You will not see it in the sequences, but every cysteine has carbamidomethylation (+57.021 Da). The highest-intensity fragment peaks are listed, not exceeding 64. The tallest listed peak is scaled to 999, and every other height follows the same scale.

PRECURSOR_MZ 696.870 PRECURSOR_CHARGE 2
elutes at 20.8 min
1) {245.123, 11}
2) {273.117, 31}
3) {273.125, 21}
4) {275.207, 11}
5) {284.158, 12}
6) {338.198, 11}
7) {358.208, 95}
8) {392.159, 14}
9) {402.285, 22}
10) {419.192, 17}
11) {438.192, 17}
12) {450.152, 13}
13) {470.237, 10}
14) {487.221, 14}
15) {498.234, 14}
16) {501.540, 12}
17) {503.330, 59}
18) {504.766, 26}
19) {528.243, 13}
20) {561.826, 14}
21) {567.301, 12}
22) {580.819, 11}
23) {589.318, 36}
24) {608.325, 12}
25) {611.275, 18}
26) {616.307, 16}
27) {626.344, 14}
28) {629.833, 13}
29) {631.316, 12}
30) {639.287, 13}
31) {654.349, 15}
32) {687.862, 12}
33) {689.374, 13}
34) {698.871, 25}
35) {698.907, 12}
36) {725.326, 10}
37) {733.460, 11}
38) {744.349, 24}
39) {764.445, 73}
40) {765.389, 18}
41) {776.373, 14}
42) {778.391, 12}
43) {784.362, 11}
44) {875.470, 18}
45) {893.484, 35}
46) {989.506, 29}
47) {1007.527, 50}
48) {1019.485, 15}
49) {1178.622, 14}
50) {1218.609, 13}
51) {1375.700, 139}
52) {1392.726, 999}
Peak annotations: 402.285 = y3 | 503.330 = y4 | 764.445 = y6 | 893.484 = y7 | 1007.527 = y8 | 589.318 = y10²⁺ | 273.117 = b4 | 875.470 = y7-H2O | 989.506 = y8-H2O | 611.275 = b7-H2O | 725.326 = b8-H2O | 245.123 = a4 | 687.862 = p-H2O²⁺ | 1392.726 = p
Candidates, best first:
1. SGAGLNENFTVRK	confident
Formula: C59H97N19O20 | Intensity explained: 65% | Backbone bonds with an ion: 7 of 12 | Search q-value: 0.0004 | Species: Brucella abortus

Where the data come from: Organism(s): Brucella abortus. Recorded for this sample: material: cell lysate; extract: Strep-tag affinity pull-down of MpcA (MagStrep XT beads). Peptides were produced with trypsin as the protease. Recorded on timsTOF Pro.